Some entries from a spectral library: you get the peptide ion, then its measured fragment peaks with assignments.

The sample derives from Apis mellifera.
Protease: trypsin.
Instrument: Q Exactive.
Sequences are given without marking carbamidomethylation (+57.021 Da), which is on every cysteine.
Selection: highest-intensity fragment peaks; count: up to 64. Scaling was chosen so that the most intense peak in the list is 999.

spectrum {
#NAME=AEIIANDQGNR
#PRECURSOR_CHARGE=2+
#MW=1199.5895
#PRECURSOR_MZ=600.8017
n | MZ | Height | annotation
1 | 110.072 | 46 | 
2 | 127.087 | 74 | 
3 | 129.102 | 208 | 
4 | 130.086 | 54 | 
5 | 136.076 | 132 | 
6 | 138.055 | 39 | 
7 | 140.071 | 84 | 
8 | 147.113 | 104 | 
9 | 155.081 | 76 | 
10 | 171.113 | 39 | 
11 | 173.092 | 140 | a_2
12 | 173.128 | 81 | 
13 | 175.119 | 126 | y_1
14 | 185.092 | 89 | 
15 | 195.075 | 36 | 
16 | 199.180 | 78 | 
17 | 200.139 | 42 | 
18 | 201.087 | 378 | b_2
19 | 213.087 | 267 | 
20 | 218.150 | 225 | 
21 | 242.150 | 34 | 
22 | 245.077 | 34 | 
23 | 272.172 | 35 | 
24 | 284.124 | 999 | 
25 | 286.142 | 35 | 
26 | 314.171 | 143 | b_3
27 | 317.219 | 130 | 
28 | 337.187 | 90 | 
29 | 338.180 | 48 | 
30 | 346.181 | 41 | y_3
31 | 355.159 | 91 | 
32 | 355.199 | 462 | 
33 | 365.183 | 39 | 
34 | 383.192 | 528 | 
35 | 388.255 | 390 | 
36 | 400.220 | 114 | 
37 | 426.234 | 262 | 
38 | 454.229 | 258 | 
39 | 457.219 | 44 | y_4-NH3
40 | 467.223 | 77 | 
41 | 472.232 | 46 | 
42 | 474.242 | 273 | y_4
43 | 503.285 | 71 | 
44 | 573.265 | 73 | 
45 | 582.328 | 65 | 
46 | 583.308 | 32 | 
47 | 596.266 | 90 | 
48 | 686.286 | 31 | y_6-NH3
49 | 703.311 | 204 | y_6
50 | 707.298 | 50 | 
51 | 725.306 | 101 | 
52 | 733.853 | 63 | 
53 | 734.344 | 80 | 
54 | 757.323 | 52 | y_7-NH3
55 | 774.348 | 746 | y_7
56 | 791.370 | 61 | 
57 | 840.335 | 147 | 
58 | 887.432 | 445 | y_8
59 | 969.363 | 68 | 
60 | 994.496 | 33 | 
61 | 1000.515 | 148 | y_9
62 | 1294.651 | 198 | 
63 | 1358.644 | 56 | 
64 | 1530.703 | 31 | 
}
Certainty: 0.99